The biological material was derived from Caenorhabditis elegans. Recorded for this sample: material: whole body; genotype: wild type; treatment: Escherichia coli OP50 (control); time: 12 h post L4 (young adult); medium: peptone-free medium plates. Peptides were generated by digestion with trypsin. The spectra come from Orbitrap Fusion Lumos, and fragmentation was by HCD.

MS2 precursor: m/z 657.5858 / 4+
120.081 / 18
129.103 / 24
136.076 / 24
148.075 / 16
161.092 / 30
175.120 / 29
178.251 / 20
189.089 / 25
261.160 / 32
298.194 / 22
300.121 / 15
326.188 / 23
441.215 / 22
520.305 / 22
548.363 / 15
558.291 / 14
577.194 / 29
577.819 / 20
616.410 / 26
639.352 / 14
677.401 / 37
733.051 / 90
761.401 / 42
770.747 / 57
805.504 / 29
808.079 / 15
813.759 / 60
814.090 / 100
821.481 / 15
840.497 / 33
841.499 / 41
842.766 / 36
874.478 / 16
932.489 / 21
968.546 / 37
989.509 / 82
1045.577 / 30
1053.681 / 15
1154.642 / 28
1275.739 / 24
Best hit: TSEIADRIELDTEDAYKEFLLR (confidence 99%)
Cleavages seen: 11 of 21 | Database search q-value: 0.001 | Protein match: Fatty acid synthase (fasn-1, P91871) | Residues: 1023-1044 | Taxon: Caenorhabditis elegans | Precursor neutral mass: 2626.314 Da | Stretches of unproven order: A5-E13, F19-L21
Annotation:
* 120.08 = F immonium
* 136.08 = Y immonium
* 161.09 = a2
* 175.12 = y1
* 189.09 = b2
* 261.16 = internal FL
* 300.12 = b3-18
* 520.31 = y8^2
* 548.36 = y4
* 577.82 = y9^2
* 677.40 = y5
* 733.05 = y18^3
* 770.75 = y19^3
* 805.50 = y6
* 813.76 = y20^3
* 814.09 = y20^3 iso1
* 842.77 = y21^3
* 968.55 = y7
* 1154.64 = y9